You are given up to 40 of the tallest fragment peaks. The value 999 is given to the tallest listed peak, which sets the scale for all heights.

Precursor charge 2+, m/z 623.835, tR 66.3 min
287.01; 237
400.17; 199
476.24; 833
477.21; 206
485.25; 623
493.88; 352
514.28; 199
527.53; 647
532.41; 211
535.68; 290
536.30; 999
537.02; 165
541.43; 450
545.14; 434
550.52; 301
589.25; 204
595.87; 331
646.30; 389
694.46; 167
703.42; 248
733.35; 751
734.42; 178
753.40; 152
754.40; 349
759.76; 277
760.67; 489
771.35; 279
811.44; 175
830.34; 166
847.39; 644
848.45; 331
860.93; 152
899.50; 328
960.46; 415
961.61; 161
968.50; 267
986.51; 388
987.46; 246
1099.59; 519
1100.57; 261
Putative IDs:
  SAQLNSGLKSLE (99%)
Mods: none
Calculated mass: 1245.6565 Da
Explained intensity: 55%
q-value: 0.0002
From protein: Sporulation-specific protein 15 (spo15, Q10411)
Order not shown by the fragments: S1-Q3
What each peak is:
287.01; 237 = b3
400.17; 199 = b4
476.24; 833 = y4
477.21; 206 = y4 13C
485.25; 623 = none
493.88; 352 = b10²⁺
514.28; 199 = b5
527.53; 647 = none
532.41; 211 = none
535.68; 290 = none
536.30; 999 = none
537.02; 165 = none
541.43; 450 = none
545.14; 434 = none
550.52; 301 = none
589.25; 204 = y5
595.87; 331 = none
646.30; 389 = y6
694.46; 167 = none
703.42; 248 = none
733.35; 751 = y7
734.42; 178 = y7 13C
753.40; 152 = b8-H2O
754.40; 349 = none
759.76; 277 = none
760.67; 489 = none
771.35; 279 = b8
811.44; 175 = none
830.34; 166 = y8-NH3
847.39; 644 = y8
848.45; 331 = y8 13C
860.93; 152 = none
899.50; 328 = b9
960.46; 415 = y9
961.61; 161 = y9 13C
968.50; 267 = b10-H2O
986.51; 388 = b10
987.46; 246 = b10 13C
1099.59; 519 = b11
1100.57; 261 = b11 13C

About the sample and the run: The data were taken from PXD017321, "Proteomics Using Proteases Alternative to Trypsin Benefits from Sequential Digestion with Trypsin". Sample origin: Schizosaccharomyces pombe OY26. Experimental condition: strain: oy26; material: whole cell lysate; extract: in-gel digest with GluC. The proteins were cleaved with Glu-C. Tandem mass spectra were obtained on LTQ Orbitrap Elite by means of CID fragmentation. Low-resolution MS/MS; allow 0.5 m/z on fragment masses.